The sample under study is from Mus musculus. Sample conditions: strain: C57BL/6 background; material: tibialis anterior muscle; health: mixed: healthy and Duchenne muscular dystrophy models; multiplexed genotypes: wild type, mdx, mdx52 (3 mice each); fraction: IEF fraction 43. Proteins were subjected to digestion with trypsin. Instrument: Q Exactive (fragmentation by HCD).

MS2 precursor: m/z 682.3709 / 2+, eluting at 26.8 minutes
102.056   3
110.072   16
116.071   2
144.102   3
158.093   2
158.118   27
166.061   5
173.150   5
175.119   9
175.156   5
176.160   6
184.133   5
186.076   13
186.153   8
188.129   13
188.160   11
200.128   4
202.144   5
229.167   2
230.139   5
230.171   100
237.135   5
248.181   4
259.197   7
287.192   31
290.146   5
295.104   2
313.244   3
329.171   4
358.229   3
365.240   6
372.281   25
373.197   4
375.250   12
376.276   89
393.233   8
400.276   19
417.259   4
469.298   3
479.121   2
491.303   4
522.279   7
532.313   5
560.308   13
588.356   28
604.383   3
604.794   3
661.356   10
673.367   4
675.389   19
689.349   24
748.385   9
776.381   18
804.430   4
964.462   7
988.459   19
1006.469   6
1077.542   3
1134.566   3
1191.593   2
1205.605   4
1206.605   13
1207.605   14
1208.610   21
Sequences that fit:
- [TMT6plex]-GIC[Carbamidomethyl]ESPDK[TMT6plex] - 0.99
Chemical formula: C52[13C]8H100N12[15N]2O19S; Intensity explained: 60%; Taxon: Mus musculus; Measured neutral mass: 1362.727 Da; Stretches of unproven order: none
Fragment ions: 376.276 (y(1)), 491.303 (y(2)), 588.356 (y(3)), 675.389 (y(4)), 804.430 (y(5)), 964.462 (y(6)), 1077.542 (y(7)), 287.192 (b(1)), 400.276 (b(2)), 560.308 (b(3)), 689.349 (b(4)), 776.381 (b(5)), 988.459 (b(7)), 259.197 (a(1)), 372.281 (a(2)), 532.313 (a(3)), 661.356 (a(4)), 748.385 (a(5)), 673.367 (prec-H2O++), 102.056 (imm E), 230.171 (whole tag)